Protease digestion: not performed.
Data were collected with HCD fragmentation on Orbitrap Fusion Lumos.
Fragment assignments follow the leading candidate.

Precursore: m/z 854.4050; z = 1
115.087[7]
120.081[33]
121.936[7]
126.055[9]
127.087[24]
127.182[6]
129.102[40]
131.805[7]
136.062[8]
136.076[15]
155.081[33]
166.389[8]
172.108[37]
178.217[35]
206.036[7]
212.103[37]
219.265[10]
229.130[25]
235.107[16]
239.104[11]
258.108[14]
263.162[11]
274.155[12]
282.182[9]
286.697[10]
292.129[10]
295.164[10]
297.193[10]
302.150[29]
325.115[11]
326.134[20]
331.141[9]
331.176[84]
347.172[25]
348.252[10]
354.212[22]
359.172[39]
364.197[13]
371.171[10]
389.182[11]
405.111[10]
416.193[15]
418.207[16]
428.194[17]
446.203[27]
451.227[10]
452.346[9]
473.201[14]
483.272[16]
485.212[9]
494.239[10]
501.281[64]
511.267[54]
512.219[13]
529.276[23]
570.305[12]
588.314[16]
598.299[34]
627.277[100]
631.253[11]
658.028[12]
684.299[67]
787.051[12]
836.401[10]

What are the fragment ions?
239.104 [y_2 +GY], 326.134 [y_3 +S], 473.201 [y_4 +F], 627.277 [y_6 +PG], 684.299 [y_7 +G], 529.276 [b_6], 512.219 [y_5-18], 364.197 [b_5-18], 511.267 [b_6-18], 598.299 [b_7-18], 501.281 [a_6], 836.401 [precursor-18], 212.103 [internal GPG], 292.129 [internal GFS], 302.150 [internal PGF], 359.172 [internal GPGF], 389.182 [internal PGFS], 446.203 [internal PGFSG], 120.081 [Imm-F], 136.076 [Imm-Y]

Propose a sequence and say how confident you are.
GLGPGFSGY
Match probability: 0.99
Other contenders: -

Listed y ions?
y2, y3, y4, y6 and y7.

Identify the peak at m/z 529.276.
The signal at m/z 529.276 corresponds to b_6, namely the first 6 residues (GLGPGF), charge 1+.